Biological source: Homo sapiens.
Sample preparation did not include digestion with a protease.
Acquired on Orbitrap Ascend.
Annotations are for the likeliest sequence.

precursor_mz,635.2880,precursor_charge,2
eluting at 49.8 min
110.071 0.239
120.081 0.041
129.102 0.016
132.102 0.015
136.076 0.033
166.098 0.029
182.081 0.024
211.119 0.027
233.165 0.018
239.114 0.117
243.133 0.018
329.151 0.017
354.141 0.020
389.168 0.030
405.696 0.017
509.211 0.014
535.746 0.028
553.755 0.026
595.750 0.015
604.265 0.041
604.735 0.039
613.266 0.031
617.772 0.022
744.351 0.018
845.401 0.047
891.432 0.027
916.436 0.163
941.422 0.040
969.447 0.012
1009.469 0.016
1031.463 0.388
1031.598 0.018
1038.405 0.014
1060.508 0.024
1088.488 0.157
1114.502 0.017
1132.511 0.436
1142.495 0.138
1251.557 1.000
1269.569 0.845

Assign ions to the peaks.
y(1) +Y	182.081
y(2) +F	329.151
y(5) +QRM	744.351
y(6) +T	845.401
y(7) +A	916.436
y(8) +D	1031.463
y(9) +T	1132.511
b(2) +HT	239.114
b(3) +D	354.141
b(7)(2+)	405.696
b(8) +M	941.422
b(9) +F	1088.488
y(9)-H2O	1114.502
b(9)-H2O(2+)	535.746
a(2)	211.119
prec	1269.569
int. TDAT	389.168
Imm-H	110.071
Imm-F	120.081
Imm-Y	136.076

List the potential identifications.
HTDATQRMFY [very high]

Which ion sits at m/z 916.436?
The ion y(7) accounts for m/z 916.436: the last 7 residues (ATQRMFY), charge 1+.

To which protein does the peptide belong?
Protein APCDD1 (APCDD1, Q8J025), residues 236 to 245.